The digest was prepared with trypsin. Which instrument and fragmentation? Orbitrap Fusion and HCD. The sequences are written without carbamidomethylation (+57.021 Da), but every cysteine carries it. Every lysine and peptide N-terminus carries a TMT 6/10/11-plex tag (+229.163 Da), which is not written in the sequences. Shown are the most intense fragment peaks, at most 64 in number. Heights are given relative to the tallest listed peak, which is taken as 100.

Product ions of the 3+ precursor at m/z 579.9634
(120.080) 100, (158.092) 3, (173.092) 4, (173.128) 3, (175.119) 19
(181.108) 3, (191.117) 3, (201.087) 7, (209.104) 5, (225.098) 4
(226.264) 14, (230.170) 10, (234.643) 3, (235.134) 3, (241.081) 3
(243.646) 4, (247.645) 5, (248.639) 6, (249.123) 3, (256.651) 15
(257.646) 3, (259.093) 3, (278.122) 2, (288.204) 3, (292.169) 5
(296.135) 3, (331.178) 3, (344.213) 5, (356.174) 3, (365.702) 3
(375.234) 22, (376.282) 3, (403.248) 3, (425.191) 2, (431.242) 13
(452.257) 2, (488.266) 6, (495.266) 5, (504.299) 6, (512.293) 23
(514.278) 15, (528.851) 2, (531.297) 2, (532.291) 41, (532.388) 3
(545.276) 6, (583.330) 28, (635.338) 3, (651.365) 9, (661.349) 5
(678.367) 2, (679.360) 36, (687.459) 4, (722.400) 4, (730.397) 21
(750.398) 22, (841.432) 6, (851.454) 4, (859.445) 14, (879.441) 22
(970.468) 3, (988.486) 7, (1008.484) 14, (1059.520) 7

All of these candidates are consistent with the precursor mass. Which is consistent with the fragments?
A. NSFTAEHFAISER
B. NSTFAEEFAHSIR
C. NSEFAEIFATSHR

The answer is NSTFAEEFAHSIR, option B.

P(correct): 99%
Marked peaks:
* 120.080 = immonium F
* 532.291 = b3
* 679.360 = b4
* 583.330 = y5
* 512.293 = y4
* 375.234 = y3
* 750.398 = b5
* 879.441 = b6
* 730.397 = y6
* 175.119 = y1
* 256.651 = y4^2
* 514.278 = b3-H2O
* 859.445 = y7
* 1008.484 = b7
* 431.242 = b2
* 230.170 = intact tag
* 651.365 = a4
* 988.486 = y8
* 1059.520 = y9
* 201.087 = internal AE
* 841.432 = y7-H2O
* 504.299 = a3
* 209.104 = internal AH
* 495.266 = y4-NH3
* 292.169 = y5^2
* 661.349 = b4-H2O
* 344.213 = b1
* 247.645 = y4-H2O^2
* 722.400 = a5
* 225.098 = internal HS
* 173.092 = internal AE-CO
* 970.468 = y8-H2O
* 356.174 = internal FAH
* 288.204 = y2
* 158.092 = y1-NH3
* 249.123 = internal TF
* 365.702 = y6^2
* 259.093 = internal EE
* 296.135 = internal AHS
* 403.248 = a2
* 241.081 = internal EE-H2O
* 181.108 = internal AH-CO
* 278.122 = internal AHS-H2O